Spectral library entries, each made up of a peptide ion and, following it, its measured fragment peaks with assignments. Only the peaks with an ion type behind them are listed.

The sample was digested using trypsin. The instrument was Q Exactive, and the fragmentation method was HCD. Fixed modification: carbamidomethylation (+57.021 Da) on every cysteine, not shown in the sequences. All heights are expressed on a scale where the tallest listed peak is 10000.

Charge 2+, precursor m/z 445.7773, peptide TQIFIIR
212.103 : 627 = b2-H2O
230.114 : 4800 = b2
271.177 : 3184 = y2-NH3
288.203 : 2495 = y2
374.243 : 623 = internal IFI
384.262 : 589 = y3-NH3
401.286 : 2303 = y3
531.329 : 630 = y4-NH3
548.355 : 7539 = y4
661.440 : 10000 = y5
772.479 : 1940 = y6-NH3
Confidence: 98%

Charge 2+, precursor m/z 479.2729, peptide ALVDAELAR
185.129 : 3950 = b2
187.072 : 940 = internal DA
187.108 : 598 = internal VD-CO
201.087 : 690 = internal AE
215.102 : 1004 = internal VD
215.138 : 506 = internal EL-CO
229.131 : 804 = y2-NH3
243.135 : 410 = internal EL
246.156 : 629 = y2
286.142 : 670 = internal VDA
314.172 : 591 = internal AEL
316.115 : 1926 = internal DAE
342.213 : 846 = y3-NH3
359.241 : 2549 = y3
415.183 : 476 = internal VDAE
429.201 : 699 = internal DAEL
488.284 : 1486 = y4
559.321 : 9253 = y5
656.337 : 474 = y6-H2O
657.326 : 626 = y6-NH3
674.348 : 10000 = y6
773.417 : 6958 = y7
Confidence: 99%

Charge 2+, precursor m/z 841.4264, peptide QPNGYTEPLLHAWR
208.108 : 6131 = b2-H2O
323.135 : 4499 = b3-NH3
335.136 : 2111 = internal NGY
380.160 : 3037 = b4-NH3
432.236 : 1886 = y3
569.297 : 2985 = y4
892.515 : 10000 = y7
1021.550 : 3013 = y8
1122.606 : 4803 = y9
1456.734 : 2157 = y12
Confidence: 99%

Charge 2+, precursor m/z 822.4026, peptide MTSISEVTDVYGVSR
201.124 : 1387 = internal SI
205.101 : 654 = a2
215.085 : 1954 = b2-H2O
217.081 : 717 = internal SE
233.095 : 2416 = b2
262.152 : 1317 = y2
302.117 : 5923 = b3-H2O
316.150 : 637 = internal SEV
418.243 : 1932 = y4
581.305 : 2183 = y5
680.374 : 7822 = y6
795.402 : 2076 = y7
896.447 : 7500 = y8
995.514 : 5566 = y9
1106.544 : 568 = y10-H2O
1124.554 : 3699 = y10
1211.594 : 10000 = y11
1324.672 : 651 = y12
1411.714 : 1362 = y13
Confidence: 99%